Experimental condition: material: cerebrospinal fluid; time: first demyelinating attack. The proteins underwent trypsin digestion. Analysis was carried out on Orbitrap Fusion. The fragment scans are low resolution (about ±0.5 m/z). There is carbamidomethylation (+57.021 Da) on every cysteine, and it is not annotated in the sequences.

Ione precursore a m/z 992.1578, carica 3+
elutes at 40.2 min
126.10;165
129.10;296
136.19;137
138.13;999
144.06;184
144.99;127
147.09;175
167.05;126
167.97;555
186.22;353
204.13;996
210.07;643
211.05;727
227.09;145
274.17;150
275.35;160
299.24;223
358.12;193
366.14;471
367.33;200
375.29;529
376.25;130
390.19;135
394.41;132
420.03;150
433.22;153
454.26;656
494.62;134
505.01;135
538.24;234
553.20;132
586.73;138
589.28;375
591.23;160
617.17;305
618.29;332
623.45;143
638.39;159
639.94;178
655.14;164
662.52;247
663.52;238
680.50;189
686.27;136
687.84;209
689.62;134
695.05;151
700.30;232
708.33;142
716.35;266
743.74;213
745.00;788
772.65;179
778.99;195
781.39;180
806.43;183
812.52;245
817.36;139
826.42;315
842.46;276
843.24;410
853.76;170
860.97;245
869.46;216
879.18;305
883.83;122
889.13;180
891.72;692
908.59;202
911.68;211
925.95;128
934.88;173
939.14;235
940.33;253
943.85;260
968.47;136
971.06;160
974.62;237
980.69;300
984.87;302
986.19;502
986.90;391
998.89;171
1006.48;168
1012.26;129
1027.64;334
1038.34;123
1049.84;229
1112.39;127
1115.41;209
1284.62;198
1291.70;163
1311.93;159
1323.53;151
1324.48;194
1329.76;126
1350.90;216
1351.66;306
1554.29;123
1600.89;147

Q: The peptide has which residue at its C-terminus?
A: Lysine, written K.

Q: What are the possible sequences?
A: CPFPSRPDNGFVNYPAKPTLYYKDK, 0.98

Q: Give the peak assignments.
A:
147.09	y1
390.19	y3
553.20	y4
716.35	y5
1027.64	y8
662.52	y11(2+)
1600.89	y13
939.14	y24(3+)
589.28	b5
842.46	b7
638.39	b11(2+)
687.84	b12(2+)
745.00	b13(2+)
826.42	b14(2+)
974.62	b17(2+)
129.10	y1-H2O
812.52	y6-NH3
986.19	parent-H2O(3+)
136.19	imm Y

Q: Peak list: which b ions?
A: b5, b7, b11, b12, b13, b14 and b17.

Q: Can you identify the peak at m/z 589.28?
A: The peak at m/z 589.28 is b5: the first 5 residues (CPFPS), charge 1+.

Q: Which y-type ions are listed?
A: y1, y3, y4, y5, y8, y11, y13 and y24.